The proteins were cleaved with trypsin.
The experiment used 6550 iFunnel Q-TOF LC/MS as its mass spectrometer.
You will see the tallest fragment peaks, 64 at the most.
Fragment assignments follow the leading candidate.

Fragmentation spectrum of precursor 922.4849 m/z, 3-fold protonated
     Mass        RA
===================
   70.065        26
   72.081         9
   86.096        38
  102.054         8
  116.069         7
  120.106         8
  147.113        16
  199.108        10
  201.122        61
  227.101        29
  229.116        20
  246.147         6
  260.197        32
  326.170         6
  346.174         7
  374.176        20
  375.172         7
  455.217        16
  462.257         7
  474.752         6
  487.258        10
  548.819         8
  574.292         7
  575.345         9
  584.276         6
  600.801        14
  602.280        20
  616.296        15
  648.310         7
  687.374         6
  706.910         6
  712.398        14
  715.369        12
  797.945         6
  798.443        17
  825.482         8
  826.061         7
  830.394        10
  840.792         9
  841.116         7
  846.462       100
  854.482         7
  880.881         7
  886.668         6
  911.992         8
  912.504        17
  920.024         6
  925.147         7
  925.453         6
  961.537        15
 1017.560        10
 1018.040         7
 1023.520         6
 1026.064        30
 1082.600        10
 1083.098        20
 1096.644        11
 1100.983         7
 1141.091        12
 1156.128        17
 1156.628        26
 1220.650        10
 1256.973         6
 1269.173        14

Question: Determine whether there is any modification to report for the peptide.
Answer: No reportable modification.

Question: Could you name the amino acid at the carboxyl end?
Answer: Lysine, i.e. K.

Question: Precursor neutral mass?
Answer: It comes to 2764.433 Da, via (m/z − 1.00728) × 3.

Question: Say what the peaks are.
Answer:
147.11	y1 +K
260.20	y2 +L
462.26	y4 +SD
575.35	y5 +L
712.40	y6 +H
825.48	y7 +I
1096.64	y10 +GTI
548.82	y10 2+
797.95	y15 2+
854.48	y16 2+ +L
911.99	y17 2+ +D
961.54	y18 2+ +V
1026.06	y19 2+ +E
1082.60	y20 2+ +I
1156.13	y21 2+ +F
1220.65	y22 2+ +E
1269.17	y23 2+ +P
229.12	b2 +DL
326.17	b3 +P
455.22	b4 +E
602.28	b5 +F
715.37	b6 +I
1017.56	y19-NH3 2+
584.28	b5-H2O
925.45	b8-H2O
201.12	a2
687.37	a6
199.11	int PE-CO
227.10	int PE
487.26	int LPEF
616.30	int PEFIE
70.07	immonium P
72.08	immonium V
86.10	immonium L/I
102.05	immonium E
1083.10	y20 2+ M+1
1156.63	y21 2+ M+1

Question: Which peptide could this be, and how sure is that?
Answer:
* DLPEFIEVDLANAEIGTIIHLSDLK, 0.99

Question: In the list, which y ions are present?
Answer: y1, y2, y4, y5, y6, y7, y10, y15, y16, y17, y18, y19, y20, y21, y22 and y23.

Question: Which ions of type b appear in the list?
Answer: b2, b3, b4, b5 and b6.

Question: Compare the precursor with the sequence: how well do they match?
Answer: The calculated value is m/z 922.4918, and the resulting error is -7.4 ppm.

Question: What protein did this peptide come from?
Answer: Large ribosomal subunit protein bL25 (rplY, Q88PX7), residues 138 to 162.